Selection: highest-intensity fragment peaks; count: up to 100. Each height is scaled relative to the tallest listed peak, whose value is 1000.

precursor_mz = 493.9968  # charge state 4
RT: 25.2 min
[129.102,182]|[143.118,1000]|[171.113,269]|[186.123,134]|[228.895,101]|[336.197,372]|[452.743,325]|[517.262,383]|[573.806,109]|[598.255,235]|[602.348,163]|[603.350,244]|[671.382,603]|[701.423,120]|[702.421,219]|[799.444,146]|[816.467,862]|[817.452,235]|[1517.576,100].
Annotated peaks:
817.45 y7
452.74 y8^2
517.26 y9^2
573.81 y10^2
598.26 b5-H2O
Assignment: EGDKWPNIESANVAMRR
Conf.: 90%
Chemical formula: C83H133N27O27S | Theoretical neutral mass: 1971.9585 Da | Precursor mass error: -0.2 ppm | Backbone bonds with an ion: 4 of 16 | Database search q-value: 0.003 | Protein: Isocitrate/isopropylmalate dehydrogenase family protein (CPZ25_000985, A0A4P9C3U4) | Protein positions: 124-140 | Organism: Eubacterium maltosivorans

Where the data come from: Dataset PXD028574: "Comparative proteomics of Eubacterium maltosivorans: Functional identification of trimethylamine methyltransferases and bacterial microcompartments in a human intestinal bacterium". Species sampled: Eubacterium maltosivorans. Sample conditions: material: cells; medium: basal medium with 2.5 g/L peptone and 2.5 g/L yeast extract; time: late exponential phase. Digestion enzyme: trypsin. Mass spectrometer: Orbitrap Exploris 480. Fragmentation method: HCD.